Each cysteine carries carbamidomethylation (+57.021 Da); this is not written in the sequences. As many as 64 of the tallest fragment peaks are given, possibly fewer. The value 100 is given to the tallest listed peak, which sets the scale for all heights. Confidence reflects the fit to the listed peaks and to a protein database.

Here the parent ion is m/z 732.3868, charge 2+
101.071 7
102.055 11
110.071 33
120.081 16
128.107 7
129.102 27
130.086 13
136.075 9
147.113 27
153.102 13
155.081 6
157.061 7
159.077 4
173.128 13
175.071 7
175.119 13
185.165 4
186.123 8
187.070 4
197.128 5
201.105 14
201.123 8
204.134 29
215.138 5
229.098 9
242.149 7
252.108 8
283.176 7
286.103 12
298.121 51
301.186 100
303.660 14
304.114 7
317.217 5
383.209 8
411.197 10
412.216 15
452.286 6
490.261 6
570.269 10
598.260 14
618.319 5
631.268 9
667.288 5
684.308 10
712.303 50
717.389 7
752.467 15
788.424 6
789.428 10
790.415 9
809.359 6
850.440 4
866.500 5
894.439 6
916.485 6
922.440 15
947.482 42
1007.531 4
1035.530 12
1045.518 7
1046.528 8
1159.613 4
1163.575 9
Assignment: [-17.0265]-QTFTHNPLLQPGK
Posterior probability: 99%
Alternative assignments: nothing close
Theoretical neutral mass: 1462.7569 Da; Precursor error: +1.5 ppm; Matched intensity: 56%; Bond coverage: 8 of 12; Source protein: Mitochondrial inner membrane protein OXA1L (OXA1L, Q15070); Position in protein: 399-411; Observed mass: 1462.759 Da
Peak identities:
y(1): 147.113
y(2): 204.134
y(3): 301.186
y(7): 752.467
y(8): 866.500
b(5): 598.260
b(6): 712.303
b(7): 809.359
b(8): 922.440
b(9): 1035.530
b(10): 1163.575
y(1)-H2O: 129.102
y(1)-NH3: 130.086
y(2)-H2O: 186.123
y(3)-H2O: 283.176
y(4)-NH3: 412.216
a(5): 570.269
a(6): 684.308
a(8): 894.439
a(9): 1007.531
int(PG): 155.081
int(LQ): 242.149
int(HN): 252.108
int(PLLQ): 452.286
imm Q: 101.071
imm H: 110.071
imm F: 120.081

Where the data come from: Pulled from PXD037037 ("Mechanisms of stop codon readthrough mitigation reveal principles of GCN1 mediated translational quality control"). Species listed for the study: Caenorhabditis elegans and Homo sapiens. The digest was prepared with trypsin. Data were collected with HCD fragmentation on Q Exactive HF.